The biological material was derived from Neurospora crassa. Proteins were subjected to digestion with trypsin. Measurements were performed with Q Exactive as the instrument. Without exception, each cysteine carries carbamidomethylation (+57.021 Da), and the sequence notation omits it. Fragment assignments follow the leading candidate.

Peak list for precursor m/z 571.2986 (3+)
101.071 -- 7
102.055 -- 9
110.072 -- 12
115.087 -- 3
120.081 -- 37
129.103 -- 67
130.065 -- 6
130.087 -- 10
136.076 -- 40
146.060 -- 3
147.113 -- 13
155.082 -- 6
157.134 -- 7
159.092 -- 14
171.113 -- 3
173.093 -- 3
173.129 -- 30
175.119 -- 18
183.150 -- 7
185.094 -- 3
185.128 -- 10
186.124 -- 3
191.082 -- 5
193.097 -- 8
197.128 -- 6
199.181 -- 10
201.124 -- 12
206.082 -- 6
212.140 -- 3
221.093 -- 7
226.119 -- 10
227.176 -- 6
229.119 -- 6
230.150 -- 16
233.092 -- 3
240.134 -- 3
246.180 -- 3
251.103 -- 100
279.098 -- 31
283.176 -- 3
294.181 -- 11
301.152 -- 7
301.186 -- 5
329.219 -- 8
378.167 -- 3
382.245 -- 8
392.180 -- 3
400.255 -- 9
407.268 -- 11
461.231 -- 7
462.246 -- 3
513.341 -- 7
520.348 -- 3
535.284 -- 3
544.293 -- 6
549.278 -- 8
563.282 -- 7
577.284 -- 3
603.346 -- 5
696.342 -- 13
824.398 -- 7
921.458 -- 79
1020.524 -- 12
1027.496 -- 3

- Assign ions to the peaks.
  175.119 y1 +R, 462.246 y3 +WT, 549.278 y4 +S, 696.342 y5 +F, 824.398 y6 +Q, 921.458 y7 +P, 461.231 y7 2+, 1020.524 y8 +V, 279.098 b2 +DY, 392.180 b3 +L, 251.103 a2, 155.082 int. AT-H2O, 157.134 int. LA-CO, 173.093 int. AT, 185.128 int. LA, 197.128 int. VP, 212.140 int. TK-H2O, 226.119 int. PQ, 230.150 int. TK, 283.176 int. ATK-H2O, 301.186 int. ATK, 329.219 int. TKV, 400.255 int. ATKV, 101.071 immonium Q, 120.081 immonium F, 136.076 immonium Y, 159.092 immonium W

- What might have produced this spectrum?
  DYLATKVPQFSWTR
Reliability: near certain